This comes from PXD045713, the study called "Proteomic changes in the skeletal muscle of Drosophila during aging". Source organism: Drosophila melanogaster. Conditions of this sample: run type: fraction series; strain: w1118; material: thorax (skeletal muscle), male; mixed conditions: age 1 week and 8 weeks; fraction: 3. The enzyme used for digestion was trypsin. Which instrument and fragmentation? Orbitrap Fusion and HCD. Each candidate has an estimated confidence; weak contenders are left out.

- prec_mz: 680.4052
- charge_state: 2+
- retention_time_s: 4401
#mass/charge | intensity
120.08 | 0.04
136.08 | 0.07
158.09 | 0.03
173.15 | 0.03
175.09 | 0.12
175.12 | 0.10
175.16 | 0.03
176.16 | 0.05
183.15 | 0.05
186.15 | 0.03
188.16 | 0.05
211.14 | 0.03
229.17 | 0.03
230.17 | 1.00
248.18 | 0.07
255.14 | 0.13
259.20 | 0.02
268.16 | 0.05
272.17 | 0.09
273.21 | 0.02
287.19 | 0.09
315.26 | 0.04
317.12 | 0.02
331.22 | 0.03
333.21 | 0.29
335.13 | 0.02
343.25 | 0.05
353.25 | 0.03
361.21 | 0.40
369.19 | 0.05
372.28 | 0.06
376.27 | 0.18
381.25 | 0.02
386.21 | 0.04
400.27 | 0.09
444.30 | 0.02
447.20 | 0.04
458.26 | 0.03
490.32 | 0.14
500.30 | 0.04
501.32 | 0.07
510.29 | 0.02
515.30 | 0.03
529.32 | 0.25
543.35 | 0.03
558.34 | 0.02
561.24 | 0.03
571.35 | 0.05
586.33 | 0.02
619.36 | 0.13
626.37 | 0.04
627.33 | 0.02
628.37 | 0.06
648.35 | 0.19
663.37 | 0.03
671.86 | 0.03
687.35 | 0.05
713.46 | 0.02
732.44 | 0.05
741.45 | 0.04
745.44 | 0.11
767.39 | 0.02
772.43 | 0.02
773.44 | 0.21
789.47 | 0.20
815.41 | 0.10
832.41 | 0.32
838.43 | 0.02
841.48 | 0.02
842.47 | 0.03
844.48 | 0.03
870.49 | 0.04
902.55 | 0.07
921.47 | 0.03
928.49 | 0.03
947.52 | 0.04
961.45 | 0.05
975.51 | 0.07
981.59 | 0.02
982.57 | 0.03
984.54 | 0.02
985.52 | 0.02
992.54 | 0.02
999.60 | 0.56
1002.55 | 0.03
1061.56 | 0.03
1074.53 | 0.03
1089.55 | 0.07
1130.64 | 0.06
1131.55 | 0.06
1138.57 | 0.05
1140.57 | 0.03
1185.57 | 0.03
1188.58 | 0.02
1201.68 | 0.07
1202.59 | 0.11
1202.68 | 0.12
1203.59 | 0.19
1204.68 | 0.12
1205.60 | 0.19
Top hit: (tmt)-MPLGLENK(tmt)
Match probability: 99%
Modified residues: a TMT 6/10/11-plex tag on the N-terminus and a TMT 6/10/11-plex tag on K8 | Formula: C55[13C]8H108N12[15N]2O16S | Precursor mass error: -2.9 ppm | Share of listed intensity explained: 43% | Backbone bonds with an ion: 7 of 7 | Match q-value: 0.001 | Protein: Caprin homolog (Capr, Q9I7D3) | Measured neutral mass: 1358.796 Da | Stretches of unproven order: none
Fragment ions: 376.27 -> y1; 490.32 -> y2; 619.36 -> y3; 732.44 -> y4; 789.47 -> y5; 902.55 -> y6; 999.60 -> y7; 500.30 -> y7++; 361.21 -> b1; 458.26 -> b2; 571.35 -> b3; 628.37 -> b4; 741.45 -> b5; 870.49 -> b6; 984.54 -> b7; 772.43 -> y5-NH3; 981.59 -> y7-H2O; 982.57 -> y7-NH3; 333.21 -> a1; 543.35 -> a3; 713.46 -> a5; 268.16 -> internal-PLG; 381.25 -> internal-PLGL; 510.29 -> internal-PLGLE; 230.17 -> cleaved tag